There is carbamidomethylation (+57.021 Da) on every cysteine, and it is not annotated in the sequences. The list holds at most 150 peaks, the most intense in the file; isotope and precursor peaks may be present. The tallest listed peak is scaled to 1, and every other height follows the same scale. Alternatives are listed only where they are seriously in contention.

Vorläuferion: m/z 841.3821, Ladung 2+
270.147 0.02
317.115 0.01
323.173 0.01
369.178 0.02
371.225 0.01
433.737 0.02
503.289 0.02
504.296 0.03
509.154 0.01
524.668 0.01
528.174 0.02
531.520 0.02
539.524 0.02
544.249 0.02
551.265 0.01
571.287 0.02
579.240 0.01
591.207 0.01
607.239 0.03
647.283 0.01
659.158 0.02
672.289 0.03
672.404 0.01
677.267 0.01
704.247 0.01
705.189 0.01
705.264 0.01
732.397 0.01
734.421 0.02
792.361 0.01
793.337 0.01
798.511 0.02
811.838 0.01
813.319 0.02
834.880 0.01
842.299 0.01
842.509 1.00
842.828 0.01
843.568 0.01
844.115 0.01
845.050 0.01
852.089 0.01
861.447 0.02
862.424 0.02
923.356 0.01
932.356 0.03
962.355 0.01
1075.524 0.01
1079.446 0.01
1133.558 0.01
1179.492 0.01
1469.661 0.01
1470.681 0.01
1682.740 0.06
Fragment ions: y5 = 503.289, a5 = 579.240, b5 = 607.239, b6-H2O = 704.247, y7 = 732.397, y8 = 861.447, b8-H2O = 932.356, y10 = 1075.524, b10 = 1179.492
Peptide: VNDDYDVEQTGGTIR
Reliability: 0.90
Modified residues: none | Theoretical neutral mass: 1680.7591 Da | Matched intensity: 8% | Backbone bonds with an ion: 4 of 14 | Taxon: Brucella abortus | Measured neutral mass: 1680.750 Da | Order not fixed by the main ion series: V1-Y5, D6-V7, Q9-T10, G11-R15

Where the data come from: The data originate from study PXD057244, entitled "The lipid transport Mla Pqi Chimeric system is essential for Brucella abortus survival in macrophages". The sample was obtained from Brucella abortus. Experimental condition: material: cell lysate; extract: Strep-tag affinity pull-down of MpcA (MagStrep XT beads). Protease: trypsin. Measurements were performed with timsTOF Pro as the instrument.